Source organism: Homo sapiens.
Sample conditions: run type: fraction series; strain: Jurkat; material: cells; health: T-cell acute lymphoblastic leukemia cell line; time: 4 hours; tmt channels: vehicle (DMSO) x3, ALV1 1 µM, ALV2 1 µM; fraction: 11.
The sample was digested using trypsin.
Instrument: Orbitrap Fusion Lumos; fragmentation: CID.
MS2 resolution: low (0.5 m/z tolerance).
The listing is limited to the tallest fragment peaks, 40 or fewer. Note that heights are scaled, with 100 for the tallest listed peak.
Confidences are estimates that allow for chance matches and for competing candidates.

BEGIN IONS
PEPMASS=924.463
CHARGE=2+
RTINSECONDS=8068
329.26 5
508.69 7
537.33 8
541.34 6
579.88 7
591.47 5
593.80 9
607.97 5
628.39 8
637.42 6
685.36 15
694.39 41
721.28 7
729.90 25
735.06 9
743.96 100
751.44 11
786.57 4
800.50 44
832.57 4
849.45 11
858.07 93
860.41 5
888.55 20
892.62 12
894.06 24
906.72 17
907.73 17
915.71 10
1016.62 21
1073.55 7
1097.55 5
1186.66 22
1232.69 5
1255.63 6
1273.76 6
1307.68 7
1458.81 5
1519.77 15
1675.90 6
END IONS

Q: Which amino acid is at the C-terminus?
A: Aspartate (D).

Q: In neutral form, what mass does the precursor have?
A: Mass (neutral) 1846.911 Da, computed as (m/z − 1.00728) × 2.

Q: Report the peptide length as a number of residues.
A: Residues: 14.

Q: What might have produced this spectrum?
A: (+229.16)-LTFC(+57.02)HQGLSNVLDD (99%)

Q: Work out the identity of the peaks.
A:
* 537.33 = b7++
* 591.47 = b3+
* 593.80 = b8++
* 637.42 = b9++
* 685.36 = b10-H2O++
* 694.39 = b10++
* 735.06 = b11-H2O++
* 743.96 = b11++
* 751.44 = b4+
* 800.50 = b12++
* 832.57 = y8+
* 858.07 = b13++
* 860.41 = a5+
* 888.55 = b5+
* 915.71 = p-H2O++
* 1016.62 = b6+
* 1073.55 = b7+
* 1097.55 = y10+
* 1186.66 = b8+
* 1255.63 = b9-H2O+
* 1273.76 = b9+
* 1458.81 = a11+

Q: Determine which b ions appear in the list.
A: b3, b4, b5, b6, b7, b8, b9, b10, b11, b12 and b13.